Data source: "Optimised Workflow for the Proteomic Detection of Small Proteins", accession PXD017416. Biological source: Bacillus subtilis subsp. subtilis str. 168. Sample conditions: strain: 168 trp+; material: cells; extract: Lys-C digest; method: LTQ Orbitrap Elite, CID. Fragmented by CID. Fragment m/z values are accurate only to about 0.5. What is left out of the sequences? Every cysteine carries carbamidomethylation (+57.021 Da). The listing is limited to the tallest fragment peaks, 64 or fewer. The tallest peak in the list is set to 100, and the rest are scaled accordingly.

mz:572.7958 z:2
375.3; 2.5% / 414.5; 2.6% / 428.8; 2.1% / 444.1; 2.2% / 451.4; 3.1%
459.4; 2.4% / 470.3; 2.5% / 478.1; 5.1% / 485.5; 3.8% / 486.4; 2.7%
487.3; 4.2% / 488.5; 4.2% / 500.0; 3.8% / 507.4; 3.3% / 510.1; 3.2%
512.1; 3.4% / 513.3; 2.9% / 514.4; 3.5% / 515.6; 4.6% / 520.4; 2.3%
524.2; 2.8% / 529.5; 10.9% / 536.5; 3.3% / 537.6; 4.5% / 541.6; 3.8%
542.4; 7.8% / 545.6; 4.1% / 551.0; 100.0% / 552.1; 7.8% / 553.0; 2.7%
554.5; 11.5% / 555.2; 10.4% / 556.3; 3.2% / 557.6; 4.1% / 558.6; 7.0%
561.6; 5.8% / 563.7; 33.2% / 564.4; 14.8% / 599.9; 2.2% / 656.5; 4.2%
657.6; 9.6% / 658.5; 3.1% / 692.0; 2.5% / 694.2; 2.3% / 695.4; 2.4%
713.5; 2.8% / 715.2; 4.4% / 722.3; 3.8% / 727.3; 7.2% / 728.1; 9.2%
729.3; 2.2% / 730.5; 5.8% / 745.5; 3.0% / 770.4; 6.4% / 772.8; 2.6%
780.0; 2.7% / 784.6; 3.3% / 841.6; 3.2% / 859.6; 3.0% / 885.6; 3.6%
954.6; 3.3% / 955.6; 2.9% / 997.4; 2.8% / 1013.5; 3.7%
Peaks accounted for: 563.7 prec-18^2, 529.5 b4, 657.6 b5, 730.5 y6, 488.5 y4, 885.6 b7, 841.6 y7-18, 658.5 b5 isotope, 859.6 y7, 375.3 y3
Peptide matches:
1. (carb)-ELENKLDQL	probable, 90%
Elemental formula: C48H81N13O19
Mass error: -0.1 ppm
Cleavages seen: 6 of 8
Protein: 1-acyl-sn-glycerol-3-phosphate acyltransferase (plsC, O07584)
Location: 191-199
Order not shown by the fragments: E1-L2, Q8-L9